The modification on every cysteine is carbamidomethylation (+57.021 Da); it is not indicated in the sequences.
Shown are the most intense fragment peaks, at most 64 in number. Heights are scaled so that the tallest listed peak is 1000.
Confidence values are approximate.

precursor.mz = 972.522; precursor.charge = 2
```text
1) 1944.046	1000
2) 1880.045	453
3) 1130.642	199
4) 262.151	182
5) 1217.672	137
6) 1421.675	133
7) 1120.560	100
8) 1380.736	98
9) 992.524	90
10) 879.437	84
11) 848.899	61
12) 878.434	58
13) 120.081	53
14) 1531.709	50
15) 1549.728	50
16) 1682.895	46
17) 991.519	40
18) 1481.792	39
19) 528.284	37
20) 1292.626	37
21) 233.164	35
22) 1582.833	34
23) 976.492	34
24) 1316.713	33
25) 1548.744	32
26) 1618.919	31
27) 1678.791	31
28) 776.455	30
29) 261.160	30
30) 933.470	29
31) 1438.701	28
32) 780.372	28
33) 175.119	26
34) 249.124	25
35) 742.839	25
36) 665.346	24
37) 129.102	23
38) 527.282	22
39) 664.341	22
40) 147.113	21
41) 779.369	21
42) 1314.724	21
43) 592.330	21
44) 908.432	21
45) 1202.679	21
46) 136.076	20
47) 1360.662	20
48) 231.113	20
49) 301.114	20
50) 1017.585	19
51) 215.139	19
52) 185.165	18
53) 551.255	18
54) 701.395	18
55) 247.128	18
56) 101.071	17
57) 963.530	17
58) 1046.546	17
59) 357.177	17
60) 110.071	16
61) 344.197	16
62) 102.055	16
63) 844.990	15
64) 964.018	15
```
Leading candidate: FTITTYSPTGVAITSSGLK 99%
Mods: none; Molecular formula: C88H142N20O29; Calculated monoisotopic mass: 1943.0252 Da; Share of listed intensity explained: 19%; Bond coverage: 9 of 18; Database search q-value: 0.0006; Measured neutral mass: 1943.029 Da; Stretches of unproven order: F1-T2, P8-V11, A12-I13, T14-L18
Annotation: 147.113 y1, 592.330 y6, 776.455 y8, 1130.642 y12, 1217.672 y13, 1380.736 y14, 1481.792 y15, 1582.833 y16, 249.124 b2, 129.102 y1-18, 231.113 b2-18, 344.197 b3-18, 120.081 imm(F), 136.076 imm(Y)

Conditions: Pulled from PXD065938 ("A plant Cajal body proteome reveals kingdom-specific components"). The specimen is from Nicotiana benthamiana. Conditions of this sample: material: leaf nuclear fractions and isolated Cajal bodies; extract: fluorescence-activated sorted nuclei and particles, crosslink reversed; method: label-free, Orbitrap Exploris 480, top20 HCD; pooled peak list. The peptides come from proteins digested with trypsin. These are deconvoluted peaks, so an ion of higher charge, the precursor included, can appear at its 1+ m/z.